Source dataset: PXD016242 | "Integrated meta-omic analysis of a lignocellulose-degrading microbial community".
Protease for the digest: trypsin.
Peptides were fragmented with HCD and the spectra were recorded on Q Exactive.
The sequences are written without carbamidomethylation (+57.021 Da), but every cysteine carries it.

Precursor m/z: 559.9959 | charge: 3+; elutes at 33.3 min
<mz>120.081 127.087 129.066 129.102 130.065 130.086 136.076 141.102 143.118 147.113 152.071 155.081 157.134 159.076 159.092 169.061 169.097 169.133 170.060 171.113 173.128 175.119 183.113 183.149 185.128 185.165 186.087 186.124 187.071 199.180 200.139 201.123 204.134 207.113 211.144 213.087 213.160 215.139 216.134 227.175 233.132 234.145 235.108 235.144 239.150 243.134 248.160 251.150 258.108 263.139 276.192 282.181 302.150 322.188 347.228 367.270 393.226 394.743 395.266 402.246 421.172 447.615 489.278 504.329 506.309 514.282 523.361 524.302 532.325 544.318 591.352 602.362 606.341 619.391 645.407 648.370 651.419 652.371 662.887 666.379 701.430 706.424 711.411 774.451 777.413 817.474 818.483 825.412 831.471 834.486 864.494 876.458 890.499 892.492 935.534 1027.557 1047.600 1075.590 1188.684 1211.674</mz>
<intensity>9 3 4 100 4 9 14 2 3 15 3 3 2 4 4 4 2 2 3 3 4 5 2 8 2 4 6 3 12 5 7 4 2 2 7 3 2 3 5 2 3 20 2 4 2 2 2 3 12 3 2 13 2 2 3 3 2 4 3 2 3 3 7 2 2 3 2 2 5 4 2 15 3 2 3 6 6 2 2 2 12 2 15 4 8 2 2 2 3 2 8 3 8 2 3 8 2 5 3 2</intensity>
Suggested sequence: GAKPLALHLEGPFISK
Confidence in the match: 0.99
Chemical formula: C79H128N20O20; Theoretical neutral mass: 1676.9614 Da; Mass error: +2.7 ppm; Intensity explained: 50%; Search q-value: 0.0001; Observed mass: 1676.966 Da; Order not fixed by the main ion series: G1-A2, A6-L7, P12-F13
Explained peaks:
129.102	y(1)-H2O
234.145	y(2)
147.113	y(1)
711.411	y(13)++
282.181	internal-PLA
120.081	b(3)-H2O++
130.086	y(1)-NH3
890.499	y(8)
777.413	y(7)
1027.557	y(9)
648.370	y(6)
651.419	b(7)
216.134	y(2)-H2O
532.325	internal-PLALH
129.066	b(2)
394.743	b(8)++
544.318	b(11)++
606.341	y(11)++
347.228	y(3)
395.266	internal-PLAL
514.282	y(9)++
645.407	internal-PLALHL
666.379	b(13)++
591.352	y(5)
169.097	b(4)-NH3++
239.150	b(3)-H2O
302.150	internal-GPF
1211.674	y(11)
662.887	y(12)++
322.188	internal-ALH